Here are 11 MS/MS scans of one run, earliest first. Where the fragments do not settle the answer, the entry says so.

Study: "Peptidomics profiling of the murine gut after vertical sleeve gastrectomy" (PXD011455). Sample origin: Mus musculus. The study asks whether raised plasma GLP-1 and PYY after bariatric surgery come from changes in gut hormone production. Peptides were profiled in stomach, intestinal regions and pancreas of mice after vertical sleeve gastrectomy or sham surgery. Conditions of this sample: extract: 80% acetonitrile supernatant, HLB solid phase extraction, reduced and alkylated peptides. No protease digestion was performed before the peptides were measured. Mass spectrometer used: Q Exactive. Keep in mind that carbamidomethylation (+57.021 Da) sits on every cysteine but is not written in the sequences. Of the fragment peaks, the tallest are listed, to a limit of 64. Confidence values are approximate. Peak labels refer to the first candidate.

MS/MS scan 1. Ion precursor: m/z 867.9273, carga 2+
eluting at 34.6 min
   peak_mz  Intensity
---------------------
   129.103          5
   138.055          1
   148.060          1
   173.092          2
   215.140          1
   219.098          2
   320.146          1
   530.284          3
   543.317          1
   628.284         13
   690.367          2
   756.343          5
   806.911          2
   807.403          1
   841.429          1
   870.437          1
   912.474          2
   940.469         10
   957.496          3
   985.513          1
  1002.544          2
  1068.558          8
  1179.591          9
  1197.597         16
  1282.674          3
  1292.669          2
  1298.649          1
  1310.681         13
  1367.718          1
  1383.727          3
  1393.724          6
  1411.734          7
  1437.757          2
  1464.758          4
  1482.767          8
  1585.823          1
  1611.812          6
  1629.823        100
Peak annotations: no assignments
Peptide candidates: none found

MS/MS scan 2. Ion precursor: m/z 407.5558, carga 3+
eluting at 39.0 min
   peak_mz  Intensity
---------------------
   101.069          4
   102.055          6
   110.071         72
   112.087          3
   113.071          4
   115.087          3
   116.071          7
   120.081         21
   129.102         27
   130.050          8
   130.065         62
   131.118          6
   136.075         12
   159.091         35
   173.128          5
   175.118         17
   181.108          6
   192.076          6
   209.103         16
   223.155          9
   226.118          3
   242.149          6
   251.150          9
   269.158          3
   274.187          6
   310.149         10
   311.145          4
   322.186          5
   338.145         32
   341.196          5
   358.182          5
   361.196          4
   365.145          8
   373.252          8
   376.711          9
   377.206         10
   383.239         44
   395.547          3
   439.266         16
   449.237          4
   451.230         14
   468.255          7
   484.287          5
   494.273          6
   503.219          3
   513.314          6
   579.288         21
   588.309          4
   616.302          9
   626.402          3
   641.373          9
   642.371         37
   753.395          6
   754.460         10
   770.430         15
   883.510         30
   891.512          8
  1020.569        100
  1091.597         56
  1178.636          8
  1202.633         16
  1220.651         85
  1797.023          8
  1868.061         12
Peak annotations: 175.118: y1, 322.186: y2, 451.230: y3, 226.118: y3++, 579.288: y4, 468.255: y7++, 1091.597: y8, 642.371: b5, 770.430: b6, 753.395: b6-NH3, 376.711: b6-H2O++, 377.206: b6-NH3++, 102.055: a1, 1220.651: prec, 101.069: imm. Q, 112.087: imm. R-NH3, 120.081: imm. F
Peptide candidates: {"ERSRLQEFR": "95%"}

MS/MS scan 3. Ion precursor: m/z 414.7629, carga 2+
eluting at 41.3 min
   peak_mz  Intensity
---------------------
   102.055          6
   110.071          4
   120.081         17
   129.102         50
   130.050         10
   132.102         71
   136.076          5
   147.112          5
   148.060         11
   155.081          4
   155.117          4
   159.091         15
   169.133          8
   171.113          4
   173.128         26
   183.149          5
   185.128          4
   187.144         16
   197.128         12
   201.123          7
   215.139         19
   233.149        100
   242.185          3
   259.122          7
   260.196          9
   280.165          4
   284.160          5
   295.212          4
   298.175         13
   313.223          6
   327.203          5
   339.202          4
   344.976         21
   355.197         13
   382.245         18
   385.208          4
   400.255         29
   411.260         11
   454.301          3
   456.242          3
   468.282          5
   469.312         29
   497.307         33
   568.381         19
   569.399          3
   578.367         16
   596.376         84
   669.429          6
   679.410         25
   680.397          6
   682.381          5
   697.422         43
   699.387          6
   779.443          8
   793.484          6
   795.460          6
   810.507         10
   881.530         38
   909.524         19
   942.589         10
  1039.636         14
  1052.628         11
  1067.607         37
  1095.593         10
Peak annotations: 132.102: y1, 233.149: y2, 242.185: b2, 313.223: b3, 400.255: b4, 497.307: b5, 596.376: b6, 697.422: b7, 215.139: y2-H2O, 411.260: y4-H2O, 295.212: b3-H2O, 382.245: b4-H2O, 578.367: b6-H2O, 679.410: b7-H2O, 680.397: b7-NH3, 469.312: a5, 568.381: a6, 669.429: a7, 169.133: internal-PV-CO, 173.128: internal-VT-CO, 185.128: internal-LA, 197.128: internal-PV, 201.123: internal-VT, 280.165: internal-PVT-H2O, 284.160: internal-SPV, 298.175: internal-PVT, 355.197: internal-ASPV, 385.208: internal-SPVT
Peptide candidates: {"KLASPVTL": "95%"}

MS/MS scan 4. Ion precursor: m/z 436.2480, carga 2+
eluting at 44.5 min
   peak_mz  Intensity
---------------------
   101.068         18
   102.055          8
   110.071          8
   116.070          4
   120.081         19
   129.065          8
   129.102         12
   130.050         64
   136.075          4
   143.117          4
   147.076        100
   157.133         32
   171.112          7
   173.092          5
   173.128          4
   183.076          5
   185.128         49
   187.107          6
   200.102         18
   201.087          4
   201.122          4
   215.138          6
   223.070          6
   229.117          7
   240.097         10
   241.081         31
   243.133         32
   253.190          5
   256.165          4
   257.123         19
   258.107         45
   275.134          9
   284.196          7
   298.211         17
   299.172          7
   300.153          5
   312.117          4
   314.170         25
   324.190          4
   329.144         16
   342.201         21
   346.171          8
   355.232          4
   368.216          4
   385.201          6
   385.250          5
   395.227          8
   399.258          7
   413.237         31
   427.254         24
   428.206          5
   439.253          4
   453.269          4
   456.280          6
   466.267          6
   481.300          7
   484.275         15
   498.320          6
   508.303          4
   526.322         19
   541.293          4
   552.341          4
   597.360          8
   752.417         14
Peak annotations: 147.076: y1, 275.134: y2, 346.171: y3, 185.128: b2, 298.211: b3, 427.254: b4, 526.322: b5, 597.360: b6, 129.065: y1-H2O, 130.050: y1-NH3, 257.123: y2-H2O, 258.107: y2-NH3, 329.144: y3-NH3, 157.133: a2, 399.258: a4, 143.117: internal-VA-CO, 171.112: internal-VA, 200.102: internal-AQ, 201.122: internal-EV-CO, 215.138: internal-LE-CO, 229.117: internal-EV, 243.133: internal-LE, 299.172: internal-VAQ, 300.153: internal-EVA, 314.170: internal-ALE, 324.190: internal-LEV-H2O, 342.201: internal-LEV, 413.237: internal-ALEV, 102.055: imm. E
Peptide candidates: {"LALEVAQQ": "95%"}

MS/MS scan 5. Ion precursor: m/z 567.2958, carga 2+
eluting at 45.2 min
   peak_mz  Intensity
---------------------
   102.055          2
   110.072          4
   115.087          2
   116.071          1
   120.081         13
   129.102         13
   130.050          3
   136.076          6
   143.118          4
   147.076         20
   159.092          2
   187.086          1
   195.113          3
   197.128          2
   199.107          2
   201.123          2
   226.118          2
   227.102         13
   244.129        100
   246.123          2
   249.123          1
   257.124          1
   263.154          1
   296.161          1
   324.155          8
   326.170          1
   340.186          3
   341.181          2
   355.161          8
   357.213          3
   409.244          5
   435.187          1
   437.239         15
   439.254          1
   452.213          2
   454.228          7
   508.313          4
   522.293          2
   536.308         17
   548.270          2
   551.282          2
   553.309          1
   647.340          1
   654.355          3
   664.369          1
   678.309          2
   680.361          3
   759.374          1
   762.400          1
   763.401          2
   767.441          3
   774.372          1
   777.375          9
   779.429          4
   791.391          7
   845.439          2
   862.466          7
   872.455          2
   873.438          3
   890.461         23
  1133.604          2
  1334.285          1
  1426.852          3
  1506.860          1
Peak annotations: 147.076: y1, 244.129: y2, 357.213: y3, 680.361: y6, 197.128: b2, 326.170: b3, 454.228: b4, 551.282: b5, 777.375: b7, 890.461: b8, 130.050: y1-NH3, 226.118: y2-H2O, 227.102: y2-NH3, 340.186: y3-NH3, 791.391: y7-NH3, 872.455: b8-H2O, 873.438: b8-NH3, 862.466: a8, 195.113: internal-PP, 324.155: internal-PPE, 355.161: internal-PEQ, 437.239: internal-PPEL, 452.213: internal-PEQP, 678.309: internal-PEQPPE, 102.055: imm. E
Peptide candidates: {"VPEQPPELPQ": "99%"}

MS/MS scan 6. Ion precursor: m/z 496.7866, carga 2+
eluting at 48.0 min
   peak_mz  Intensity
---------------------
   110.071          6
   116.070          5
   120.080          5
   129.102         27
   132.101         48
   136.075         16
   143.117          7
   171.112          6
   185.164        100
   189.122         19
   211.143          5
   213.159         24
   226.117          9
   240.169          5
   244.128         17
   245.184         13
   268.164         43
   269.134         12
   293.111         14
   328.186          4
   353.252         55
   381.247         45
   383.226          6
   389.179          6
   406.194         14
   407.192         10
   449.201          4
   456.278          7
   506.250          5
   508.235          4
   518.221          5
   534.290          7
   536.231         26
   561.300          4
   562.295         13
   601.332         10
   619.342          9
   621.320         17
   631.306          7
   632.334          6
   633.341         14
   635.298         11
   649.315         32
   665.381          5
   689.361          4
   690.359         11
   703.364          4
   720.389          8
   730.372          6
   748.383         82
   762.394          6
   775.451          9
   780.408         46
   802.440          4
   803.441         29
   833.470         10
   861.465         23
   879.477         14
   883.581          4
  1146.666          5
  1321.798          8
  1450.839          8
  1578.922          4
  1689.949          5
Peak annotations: 132.101: y1, 245.184: y2, 665.381: y5, 780.408: y6, 879.477: y7, 213.159: b2, 328.186: b3, 456.278: b4, 619.342: b5, 748.383: b6, 861.465: b7, 762.394: y6-H2O, 601.332: b5-H2O, 730.372: b6-H2O, 185.164: a2, 720.389: a6, 833.470: a7, 244.128: internal-DK, 293.111: internal-YE, 406.194: internal-YEI, 407.192: internal-DKY, 534.290: internal-KYEI, 536.231: internal-DKYE, 136.075: imm. Y
Peptide candidates: {"LVDKYEIL": "95%"}

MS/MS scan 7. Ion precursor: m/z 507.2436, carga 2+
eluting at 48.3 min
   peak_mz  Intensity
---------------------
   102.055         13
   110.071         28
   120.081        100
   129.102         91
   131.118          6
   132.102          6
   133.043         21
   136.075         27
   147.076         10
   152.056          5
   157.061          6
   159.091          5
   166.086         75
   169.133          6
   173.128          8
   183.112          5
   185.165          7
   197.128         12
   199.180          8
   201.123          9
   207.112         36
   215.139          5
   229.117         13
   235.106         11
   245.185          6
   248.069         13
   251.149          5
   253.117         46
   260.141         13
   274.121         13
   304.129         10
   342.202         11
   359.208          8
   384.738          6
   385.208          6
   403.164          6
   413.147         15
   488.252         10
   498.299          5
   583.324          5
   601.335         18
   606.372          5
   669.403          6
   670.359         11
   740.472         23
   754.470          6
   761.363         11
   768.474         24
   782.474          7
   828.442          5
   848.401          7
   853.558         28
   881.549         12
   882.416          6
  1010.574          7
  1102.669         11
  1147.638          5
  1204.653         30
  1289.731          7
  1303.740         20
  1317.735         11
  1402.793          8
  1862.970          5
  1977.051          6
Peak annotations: 166.086: y1, 253.117: y2, 413.147: y3, 260.141: b2, 359.208: b3, 488.252: b4, 601.335: b5, 761.363: b6, 848.401: b7, 235.106: y2-H2O, 583.324: b5-H2O, 342.202: internal-VEL, 403.164: internal-ELC, 102.055: imm. E, 120.081: imm. F, 133.043: imm. C(cam)
Peptide candidates: {"MKVELCSF": "95%"}

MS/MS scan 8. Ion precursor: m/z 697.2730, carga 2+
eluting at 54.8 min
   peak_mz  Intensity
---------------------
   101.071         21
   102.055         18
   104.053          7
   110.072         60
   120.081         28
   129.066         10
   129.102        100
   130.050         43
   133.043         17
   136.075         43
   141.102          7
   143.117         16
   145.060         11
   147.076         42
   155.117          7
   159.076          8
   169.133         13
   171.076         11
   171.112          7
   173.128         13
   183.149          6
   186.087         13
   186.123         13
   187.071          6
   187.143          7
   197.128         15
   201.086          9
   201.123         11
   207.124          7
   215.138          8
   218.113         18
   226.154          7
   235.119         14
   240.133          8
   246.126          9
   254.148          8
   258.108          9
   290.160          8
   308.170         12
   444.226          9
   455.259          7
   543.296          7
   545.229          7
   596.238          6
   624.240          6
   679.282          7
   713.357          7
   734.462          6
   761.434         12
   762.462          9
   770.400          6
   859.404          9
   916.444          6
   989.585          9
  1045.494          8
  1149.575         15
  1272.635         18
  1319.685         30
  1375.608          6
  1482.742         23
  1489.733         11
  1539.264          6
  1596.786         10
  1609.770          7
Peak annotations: no assignments
Peptide candidates: no reliable match

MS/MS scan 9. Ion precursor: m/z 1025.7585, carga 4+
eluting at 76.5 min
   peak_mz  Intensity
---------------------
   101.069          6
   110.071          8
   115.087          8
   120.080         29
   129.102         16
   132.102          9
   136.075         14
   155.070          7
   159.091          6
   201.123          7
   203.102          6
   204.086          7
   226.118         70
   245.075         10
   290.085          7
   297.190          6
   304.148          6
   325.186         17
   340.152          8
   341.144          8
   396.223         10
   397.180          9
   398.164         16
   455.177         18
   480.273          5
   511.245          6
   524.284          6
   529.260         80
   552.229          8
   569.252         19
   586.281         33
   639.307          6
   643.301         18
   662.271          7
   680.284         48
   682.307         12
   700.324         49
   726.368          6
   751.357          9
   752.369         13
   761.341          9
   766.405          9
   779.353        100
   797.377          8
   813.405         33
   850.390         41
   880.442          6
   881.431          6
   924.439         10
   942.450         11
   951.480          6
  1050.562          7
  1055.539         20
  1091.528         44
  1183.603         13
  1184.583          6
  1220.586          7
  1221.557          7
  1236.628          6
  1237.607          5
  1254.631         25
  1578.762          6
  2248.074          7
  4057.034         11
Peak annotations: no assignments
Peptide candidates: not identified

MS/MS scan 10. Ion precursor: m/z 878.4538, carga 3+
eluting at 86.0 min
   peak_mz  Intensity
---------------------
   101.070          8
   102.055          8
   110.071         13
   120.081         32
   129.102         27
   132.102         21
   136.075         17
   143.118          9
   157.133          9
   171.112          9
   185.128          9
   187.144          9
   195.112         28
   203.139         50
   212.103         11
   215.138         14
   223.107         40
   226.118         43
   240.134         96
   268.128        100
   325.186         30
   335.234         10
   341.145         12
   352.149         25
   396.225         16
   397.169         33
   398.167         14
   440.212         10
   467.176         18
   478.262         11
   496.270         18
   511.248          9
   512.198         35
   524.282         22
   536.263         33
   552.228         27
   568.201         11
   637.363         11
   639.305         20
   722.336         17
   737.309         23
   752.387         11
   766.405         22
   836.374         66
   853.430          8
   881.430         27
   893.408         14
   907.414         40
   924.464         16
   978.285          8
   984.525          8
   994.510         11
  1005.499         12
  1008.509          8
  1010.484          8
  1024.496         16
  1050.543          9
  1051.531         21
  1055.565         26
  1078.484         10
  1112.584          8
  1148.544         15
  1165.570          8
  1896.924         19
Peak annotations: no assignments
Peptide candidates: no reliable match

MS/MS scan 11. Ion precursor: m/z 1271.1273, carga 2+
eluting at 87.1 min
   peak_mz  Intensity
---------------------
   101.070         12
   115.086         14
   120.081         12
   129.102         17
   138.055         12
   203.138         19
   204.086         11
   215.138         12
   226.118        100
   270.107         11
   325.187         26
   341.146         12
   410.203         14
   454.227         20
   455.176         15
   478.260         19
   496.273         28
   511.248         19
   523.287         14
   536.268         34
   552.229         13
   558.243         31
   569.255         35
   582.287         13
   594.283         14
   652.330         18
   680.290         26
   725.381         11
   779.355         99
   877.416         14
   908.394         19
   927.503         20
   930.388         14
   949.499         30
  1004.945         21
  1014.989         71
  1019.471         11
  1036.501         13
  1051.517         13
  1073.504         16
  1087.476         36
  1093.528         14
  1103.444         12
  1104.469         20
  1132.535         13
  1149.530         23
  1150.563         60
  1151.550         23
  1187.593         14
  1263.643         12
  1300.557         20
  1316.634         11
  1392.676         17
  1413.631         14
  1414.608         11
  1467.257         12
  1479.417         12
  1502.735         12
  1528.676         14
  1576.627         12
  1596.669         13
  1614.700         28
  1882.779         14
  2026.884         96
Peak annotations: no assignments
Peptide candidates: unknown